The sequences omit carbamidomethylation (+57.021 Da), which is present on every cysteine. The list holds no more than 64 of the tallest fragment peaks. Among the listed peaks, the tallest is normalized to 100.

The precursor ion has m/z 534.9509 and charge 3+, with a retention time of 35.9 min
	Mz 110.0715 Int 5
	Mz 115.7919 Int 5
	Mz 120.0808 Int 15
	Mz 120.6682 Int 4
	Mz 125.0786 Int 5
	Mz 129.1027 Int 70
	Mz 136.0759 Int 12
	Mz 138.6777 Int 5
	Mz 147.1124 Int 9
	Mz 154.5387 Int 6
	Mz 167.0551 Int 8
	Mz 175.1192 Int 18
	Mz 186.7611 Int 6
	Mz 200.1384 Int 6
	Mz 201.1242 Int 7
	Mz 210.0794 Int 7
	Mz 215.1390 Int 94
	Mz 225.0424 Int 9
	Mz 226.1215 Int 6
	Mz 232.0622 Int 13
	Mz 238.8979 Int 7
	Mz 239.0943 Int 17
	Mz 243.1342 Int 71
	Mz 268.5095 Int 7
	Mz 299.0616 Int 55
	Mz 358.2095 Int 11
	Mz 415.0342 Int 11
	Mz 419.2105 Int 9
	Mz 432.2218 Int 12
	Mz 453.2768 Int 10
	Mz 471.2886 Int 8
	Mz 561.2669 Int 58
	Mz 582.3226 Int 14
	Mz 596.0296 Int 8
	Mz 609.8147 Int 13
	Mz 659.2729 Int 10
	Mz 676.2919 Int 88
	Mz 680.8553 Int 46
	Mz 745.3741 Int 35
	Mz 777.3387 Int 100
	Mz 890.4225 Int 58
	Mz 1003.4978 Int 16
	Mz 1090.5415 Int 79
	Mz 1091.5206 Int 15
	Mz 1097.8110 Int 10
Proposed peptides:
  LEAAKSILTDEQER, probability 0.99
PTMs: none; Elemental formula: C67H115N19O26; Monoisotopic mass: 1601.8261 Da; Protein's organism: Homo sapiens; Measured neutral mass: 1601.831 Da
Explained peaks: [(777.3387, "y(6)"), (215.1390, "a(2)"), (676.2919, "y(5)"), (1090.5415, "y(9)"), (243.1342, "b(2)"), (890.4225, "y(7)"), (561.2669, "y(4)"), (680.8553, "y(12)^2"), (745.3741, "y(13)^2"), (175.1192, "y(1)"), (1003.4978, "y(8)"), (582.3226, "b(6)-18"), (609.8147, "y(10)^2"), (432.2218, "y(3)"), (358.2095, "AAKS internal"), (659.2729, "y(5)-17"), (201.1242, "SI internal"), (200.1384, "AK internal")]

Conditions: Sample species: Homo sapiens. The protease here was trypsin. MS2 fragmentation method: HCD.